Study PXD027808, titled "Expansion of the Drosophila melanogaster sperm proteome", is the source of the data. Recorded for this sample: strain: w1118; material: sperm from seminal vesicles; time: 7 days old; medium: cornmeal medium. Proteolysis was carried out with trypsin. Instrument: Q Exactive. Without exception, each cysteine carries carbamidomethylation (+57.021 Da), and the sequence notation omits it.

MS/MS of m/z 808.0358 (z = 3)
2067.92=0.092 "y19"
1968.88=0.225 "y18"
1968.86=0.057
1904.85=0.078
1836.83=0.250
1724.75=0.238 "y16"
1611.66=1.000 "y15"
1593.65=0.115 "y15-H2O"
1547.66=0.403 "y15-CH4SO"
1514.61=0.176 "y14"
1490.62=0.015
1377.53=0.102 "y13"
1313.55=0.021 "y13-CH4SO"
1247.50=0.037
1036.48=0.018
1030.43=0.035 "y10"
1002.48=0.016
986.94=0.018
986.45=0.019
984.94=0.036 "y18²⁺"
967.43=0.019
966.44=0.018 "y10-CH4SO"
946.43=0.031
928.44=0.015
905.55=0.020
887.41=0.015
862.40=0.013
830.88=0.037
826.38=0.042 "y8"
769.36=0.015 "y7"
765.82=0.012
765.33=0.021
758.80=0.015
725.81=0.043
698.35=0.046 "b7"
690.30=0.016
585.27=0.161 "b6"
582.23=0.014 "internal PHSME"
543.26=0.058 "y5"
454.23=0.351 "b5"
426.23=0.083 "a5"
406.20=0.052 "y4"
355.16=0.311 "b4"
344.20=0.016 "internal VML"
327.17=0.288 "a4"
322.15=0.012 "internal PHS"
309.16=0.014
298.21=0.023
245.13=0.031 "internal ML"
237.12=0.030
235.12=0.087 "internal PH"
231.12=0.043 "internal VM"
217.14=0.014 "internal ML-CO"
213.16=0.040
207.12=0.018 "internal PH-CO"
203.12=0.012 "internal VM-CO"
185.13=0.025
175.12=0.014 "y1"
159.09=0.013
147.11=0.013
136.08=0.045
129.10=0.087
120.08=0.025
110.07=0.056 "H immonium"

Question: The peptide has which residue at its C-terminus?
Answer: Arginine (R)

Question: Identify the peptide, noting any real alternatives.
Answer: [-17.0265]-QSGVVMLLPHSMEGM[+15.9949]GPEHSSGR
Est. probability: 0.95

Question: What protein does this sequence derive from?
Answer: 2-oxoglutarate dehydrogenase, mitochondrial (Ogdh2, Q95T35), residues 788 to 810 (not unique: other genes encoding it, 1).

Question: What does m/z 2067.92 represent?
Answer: m/z 2067.92 is y19: the last 19 residues (VMLLPHSMEGMGPEHSSGR), charge 1+.

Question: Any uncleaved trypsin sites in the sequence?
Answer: None present.